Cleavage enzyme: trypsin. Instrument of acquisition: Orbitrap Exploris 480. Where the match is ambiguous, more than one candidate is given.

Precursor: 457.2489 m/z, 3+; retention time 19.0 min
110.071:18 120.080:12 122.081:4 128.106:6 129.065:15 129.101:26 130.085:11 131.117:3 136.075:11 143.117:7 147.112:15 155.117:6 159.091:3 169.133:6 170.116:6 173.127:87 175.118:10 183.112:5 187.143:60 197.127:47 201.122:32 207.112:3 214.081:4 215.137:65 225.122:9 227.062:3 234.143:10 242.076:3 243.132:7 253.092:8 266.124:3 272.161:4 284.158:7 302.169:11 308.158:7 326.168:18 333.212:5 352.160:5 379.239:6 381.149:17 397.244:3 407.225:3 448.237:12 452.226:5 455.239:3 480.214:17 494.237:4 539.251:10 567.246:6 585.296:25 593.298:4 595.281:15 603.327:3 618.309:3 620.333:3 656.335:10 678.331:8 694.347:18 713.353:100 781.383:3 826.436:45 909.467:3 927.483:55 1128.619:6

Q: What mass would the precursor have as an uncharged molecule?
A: It is 1368.725 Da, since (m/z − 1.00728) × 3 gives that value.

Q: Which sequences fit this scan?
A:
  EITVTLGAHDVSK - 99%

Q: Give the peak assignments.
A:
713.353 y7
173.127 int(TV-CO)
215.137 a2
927.483 y9
826.436 y8
201.122 int(TV)
129.101 y1-H2O
585.296 y5
326.168 b3-H2O
110.071 imm H
381.149 int(GAHD)
129.065 int(GA)
147.112 y1
448.237 y4
130.085 y1-NH3
302.169 int(TVT)
656.335 y6
234.143 y2
225.122 b2-H2O
253.092 int(HD)
284.158 int(TVT-H2O)
243.132 b2
333.212 y3
183.112 int(TV-H2O)
352.160 int(HDV)
266.124 int(GAH)
909.467 y9-H2O
455.239 y9-H2O++

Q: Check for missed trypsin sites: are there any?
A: Count: 0.